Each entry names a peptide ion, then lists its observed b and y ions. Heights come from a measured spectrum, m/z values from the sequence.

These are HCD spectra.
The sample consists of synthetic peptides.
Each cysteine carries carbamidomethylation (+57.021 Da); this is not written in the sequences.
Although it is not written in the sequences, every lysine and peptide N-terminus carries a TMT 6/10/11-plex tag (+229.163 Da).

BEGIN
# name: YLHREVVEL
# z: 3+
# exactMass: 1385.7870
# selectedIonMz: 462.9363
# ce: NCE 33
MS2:
[514.298,100%] b6²⁺
[628.353,85%] b8²⁺
[563.832,81%] b7²⁺
[464.764,40%] b5²⁺
[132.102,35%] y1
[506.318,6%] b2
[400.242,5%] b4²⁺
[393.234,4%] b1
[261.145,2%] y2
[1027.589,2%] b6
[322.192,1%] b3²⁺
[643.377,1%] b3
END

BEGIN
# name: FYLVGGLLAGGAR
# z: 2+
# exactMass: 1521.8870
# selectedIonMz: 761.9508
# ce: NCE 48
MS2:
[377.239,100%] b1
[540.302,67%] b2
[175.119,54%] y1
[653.386,52%] b3
[866.497,39%] b6
[752.454,18%] b4
[771.447,16%] y9
[809.476,16%] b5
[870.516,14%] y10
[360.199,12%] y4
[431.236,11%] y5
[979.581,11%] b7
[983.600,9%] y11
[1146.663,8%] y12
[303.178,7%] y3
[544.320,6%] y6
[714.426,6%] y8
[246.156,5%] y2
END

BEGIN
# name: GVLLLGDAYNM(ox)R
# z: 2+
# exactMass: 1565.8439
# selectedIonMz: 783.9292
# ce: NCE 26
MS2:
[897.561,100%] b7
[670.298,86%] y5
[612.428,39%] b4
[725.512,36%] b5
[386.260,28%] b2
[499.344,28%] b3
[842.346,22%] y7
[955.430,15%] y8
[1181.598,13%] y10
[175.119,12%] y1
[968.598,12%] b8
[1068.514,11%] y9
[287.192,9%] b1
[1131.661,8%] b9
[782.534,7%] b6
[1245.704,6%] b10
[322.154,3%] y2
[599.261,3%] y4
[1392.740,3%] b11
[1280.667,2%] y11
[436.197,1%] y3
END

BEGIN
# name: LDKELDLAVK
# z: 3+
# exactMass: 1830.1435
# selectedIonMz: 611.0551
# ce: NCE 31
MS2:
[586.850,100%] b6²⁺
[659.465,35%] y4
[687.442,23%] y8²⁺
[678.911,17%] b8²⁺
[643.392,16%] b7²⁺
[529.337,15%] b5²⁺
[472.794,14%] b4²⁺
[376.276,12%] y1
[458.281,12%] b2
[546.381,12%] y3
[728.445,12%] b9²⁺
[475.344,8%] y2
[744.956,8%] y9²⁺
[774.492,7%] y5
[887.576,5%] y6
[343.254,4%] b1
[408.273,3%] b3²⁺
[1016.619,2%] y7
[1172.693,1%] b6
[1285.777,1%] b7
END

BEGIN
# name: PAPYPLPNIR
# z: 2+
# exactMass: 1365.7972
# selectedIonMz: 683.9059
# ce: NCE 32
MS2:
[398.260,100%] b2
[969.552,63%] y8
[658.376,35%] b4
[175.119,34%] y1
[868.513,34%] b6
[709.436,23%] y6
[499.299,12%] y4
[1040.589,9%] y9
[1079.609,6%] b8
[1192.693,6%] b9
[288.203,4%] y2
[327.223,4%] b1
[872.499,4%] y7
[495.313,3%] b3
[755.429,2%] b5
[402.246,1%] y3
[612.383,1%] y5
END

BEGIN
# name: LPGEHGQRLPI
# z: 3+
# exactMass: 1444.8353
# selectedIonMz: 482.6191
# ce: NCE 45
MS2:
[343.254,100%] b1
[229.155,38%] y2
[626.371,33%] b4
[683.420,33%] y6
[497.328,32%] b3
[498.340,16%] y4
[382.219,8%] b5²⁺
[410.729,8%] b6²⁺
[440.307,7%] b2
[475.264,4%] y8²⁺
[552.809,4%] b8²⁺
[820.479,4%] y7
[342.239,3%] y3
[474.759,3%] b7²⁺
[552.301,1%] y10²⁺
[948.510,1%] b7
[1104.611,1%] b8
END

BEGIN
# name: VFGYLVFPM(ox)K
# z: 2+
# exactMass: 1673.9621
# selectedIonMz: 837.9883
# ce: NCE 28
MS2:
[329.239,100%] b1
[620.364,99%] y3
[908.544,61%] b6
[767.432,58%] y4
[809.476,54%] b5
[1055.613,46%] b7
[476.307,41%] b2
[696.392,40%] b4
[866.501,27%] y5
[376.276,22%] y1
[533.328,22%] b3
[979.585,11%] y6
[1346.738,10%] y9
[1199.670,9%] y8
[1142.648,4%] y7
[523.311,3%] y2
[673.873,2%] y9²⁺
END

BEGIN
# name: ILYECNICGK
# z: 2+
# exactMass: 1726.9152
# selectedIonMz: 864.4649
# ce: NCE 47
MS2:
[343.254,100%] b1
[456.338,58%] b2
[593.328,20%] y3
[619.402,18%] b3
[433.297,17%] y2
[376.276,11%] y1
[748.444,11%] b4
[1022.518,6%] b6
[706.412,4%] y4
[820.455,3%] y5
[908.475,3%] b5
END

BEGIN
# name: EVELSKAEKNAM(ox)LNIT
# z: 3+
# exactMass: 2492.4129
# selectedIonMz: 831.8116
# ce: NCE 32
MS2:
[787.440,100%] b5
[672.892,80%] b8²⁺
[359.213,60%] b1
[587.324,60%] b3
[458.281,40%] b2
[572.853,40%] b6²⁺
[608.371,40%] b7²⁺
[908.543,40%] b10²⁺
[944.061,40%] b11²⁺
[233.150,20%] y2
[700.408,20%] b4
[851.521,20%] b9²⁺
[1017.579,20%] b12²⁺
END

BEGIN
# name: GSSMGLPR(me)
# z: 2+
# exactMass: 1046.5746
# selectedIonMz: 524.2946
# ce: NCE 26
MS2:
[762.402,100%] b6
[189.135,29%] y1
[649.318,22%] b5
[286.187,13%] y2
[859.455,13%] b7
[761.397,10%] y7
[374.224,8%] b2
[287.192,7%] b1
[461.256,7%] b3
[592.296,7%] b4
[674.365,7%] y6
[456.293,6%] y4
[587.333,6%] y5
END